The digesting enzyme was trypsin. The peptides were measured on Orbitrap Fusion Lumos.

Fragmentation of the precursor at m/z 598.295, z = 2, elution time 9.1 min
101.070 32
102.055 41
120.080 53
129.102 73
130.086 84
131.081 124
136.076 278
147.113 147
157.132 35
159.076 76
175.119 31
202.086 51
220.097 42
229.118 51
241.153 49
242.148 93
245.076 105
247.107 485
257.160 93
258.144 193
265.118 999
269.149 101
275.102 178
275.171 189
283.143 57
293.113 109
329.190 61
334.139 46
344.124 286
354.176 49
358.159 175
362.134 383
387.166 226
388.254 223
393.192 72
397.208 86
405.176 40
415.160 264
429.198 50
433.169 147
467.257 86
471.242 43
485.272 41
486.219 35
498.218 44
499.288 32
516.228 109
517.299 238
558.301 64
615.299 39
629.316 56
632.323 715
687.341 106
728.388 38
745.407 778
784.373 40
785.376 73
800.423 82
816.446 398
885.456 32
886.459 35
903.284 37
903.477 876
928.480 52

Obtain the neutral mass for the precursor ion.
From (m/z − 1.00728) × 2 we get 1194.575 Da.

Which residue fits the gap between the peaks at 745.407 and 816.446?
Gap of 71.039 observed, consistent with residue mass 71.037 for alanine (A).

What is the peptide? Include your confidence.
EYSALDELQK
Assignment confidence: 99%

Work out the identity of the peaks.
imm Q at 101.070, a1 at 102.055, y1-H2O at 129.102, y1-NH3 at 130.086, int SA-CO at 131.081, imm Y at 136.076, y1 at 147.113, int SA at 159.076, int LD at 229.118, int LQ at 242.148, int DE at 245.076, y2-H2O at 257.160, y2-NH3 at 258.144, a2 at 265.118, b2-H2O at 275.102, y2 at 275.171, b2 at 293.113, int LDE at 358.159, b3-H2O at 362.134, y3 at 388.254, int ALDE at 429.198, b4-H2O at 433.169, int LDEL at 471.242, int DELQ at 486.219, y4-H2O at 499.288, y4 at 517.299, y5-NH3 at 615.299, y5 at 632.323, y6-NH3 at 728.388, y6 at 745.407, y7 at 816.446, y8-NH3 at 886.459, y8 at 903.477

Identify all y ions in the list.
y1, y2, y3, y4, y5, y6, y7 and y8.